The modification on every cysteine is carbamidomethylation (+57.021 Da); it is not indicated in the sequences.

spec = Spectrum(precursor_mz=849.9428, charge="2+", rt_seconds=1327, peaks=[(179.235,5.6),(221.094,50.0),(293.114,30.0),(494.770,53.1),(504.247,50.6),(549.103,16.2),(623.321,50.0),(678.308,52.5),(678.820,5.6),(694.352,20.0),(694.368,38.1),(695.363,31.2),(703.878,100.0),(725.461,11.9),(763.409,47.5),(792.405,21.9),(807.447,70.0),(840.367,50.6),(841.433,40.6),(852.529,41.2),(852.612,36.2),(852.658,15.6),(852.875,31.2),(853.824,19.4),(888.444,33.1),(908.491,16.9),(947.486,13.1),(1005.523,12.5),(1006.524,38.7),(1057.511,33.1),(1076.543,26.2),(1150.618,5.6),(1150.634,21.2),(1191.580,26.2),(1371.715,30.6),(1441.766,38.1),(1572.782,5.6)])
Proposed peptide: KEAGYEITLADLYGR
Confidence: secure
Mods: none
Theoretical neutral mass: 1697.8625 Da
Error: +5.1 ppm
Share of listed intensity explained: 27%
Peak labels: y(5) 623.321, y(6) 694.352, y(7) 807.447, y(8) 908.491, y(10) 1150.618, b(6) 678.308, b(9) 1005.523, b(10) 1076.543, b(11) 1191.580, parent-17^2 841.433

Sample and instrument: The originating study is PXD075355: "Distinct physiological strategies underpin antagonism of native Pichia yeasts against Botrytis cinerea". Species listed for the study: Pichia kudriavzevii and Pichia kluyveri. The sample: material: cells from culture; treatment: mono-culture. The peptides result from digestion with trypsin. Instrument for these spectra: timsTOF Pro.